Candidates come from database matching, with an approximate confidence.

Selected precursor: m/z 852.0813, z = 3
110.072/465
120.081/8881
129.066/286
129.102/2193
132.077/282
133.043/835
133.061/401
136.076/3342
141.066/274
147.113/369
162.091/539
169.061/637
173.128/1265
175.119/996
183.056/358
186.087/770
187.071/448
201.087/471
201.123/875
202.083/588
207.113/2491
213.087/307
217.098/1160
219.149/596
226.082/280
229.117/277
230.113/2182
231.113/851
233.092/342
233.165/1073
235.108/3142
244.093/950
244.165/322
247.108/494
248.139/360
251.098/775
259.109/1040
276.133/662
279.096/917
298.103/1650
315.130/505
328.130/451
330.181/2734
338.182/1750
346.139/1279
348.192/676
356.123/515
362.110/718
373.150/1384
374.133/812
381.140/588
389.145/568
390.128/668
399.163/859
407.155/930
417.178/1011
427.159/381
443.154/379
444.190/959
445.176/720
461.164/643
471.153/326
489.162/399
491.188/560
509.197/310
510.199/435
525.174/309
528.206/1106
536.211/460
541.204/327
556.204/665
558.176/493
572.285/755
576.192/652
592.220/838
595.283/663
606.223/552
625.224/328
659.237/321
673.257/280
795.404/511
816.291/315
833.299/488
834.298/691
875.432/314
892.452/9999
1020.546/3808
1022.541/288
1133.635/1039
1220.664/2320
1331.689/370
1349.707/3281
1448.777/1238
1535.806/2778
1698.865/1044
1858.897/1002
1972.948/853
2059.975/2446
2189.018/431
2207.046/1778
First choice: FSIFSNC[Carbamidomethyl]YSVESIKPSIQEYR - almost certain, 99%
PTMs: carbamidomethylation on C7
Precursor mass error: +0.4 ppm
Explained intensity: 60%
Cleavages seen: 17 of 20
Order taken from the database: F1-S2, S16-I17, Q18-E19
Assigned peaks: y7 at 892.45, imm. F at 120.08, y8 at 1020.55, imm. Y at 136.08, y11 at 1349.71, b2 at 235.11, y13 at 1535.81, b3-H2O at 330.18, a2 at 207.11, y17 at 2059.98, y10 at 1220.66, y18 at 2207.05, y2 at 338.18, int SI-CO at 173.13, y12 at 1448.78, b2-H2O at 217.10, y14 at 1698.87, y9 at 1133.64, y15 at 1858.90, y1 at 175.12, int SI at 201.12, y16 at 1972.95, imm. C(cam) at 133.04, int SNC[Carbamidomethyl] at 362.11, b3 at 348.19, y4 at 595.28, int SN at 202.08, y6 at 795.40, int C[Carbamidomethyl]YSV at 510.20, y18-H2O at 2189.02, y11-H2O at 1331.69, y7-NH3 at 875.43, int SNC[Carbamidomethyl]Y at 525.17, int VE at 229.12

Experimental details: The study's record names Spodoptera frugiperda and Trichoplusia ni. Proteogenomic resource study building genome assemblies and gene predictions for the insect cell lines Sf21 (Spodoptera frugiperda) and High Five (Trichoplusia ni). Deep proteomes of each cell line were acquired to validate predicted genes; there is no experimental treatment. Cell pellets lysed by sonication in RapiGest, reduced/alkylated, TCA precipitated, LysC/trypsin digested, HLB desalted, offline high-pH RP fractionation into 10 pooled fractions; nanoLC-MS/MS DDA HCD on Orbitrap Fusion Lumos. Sample conditions: strain: Sf21; material: cells; extract: tryptic peptides, high pH reversed-phase prefractionated; method: MaxQuant Andromeda peak list, HCD FTMS. The protease here was trypsin. Fragment m/z values are singly charged equivalents where a charge could be assigned, and as recorded otherwise.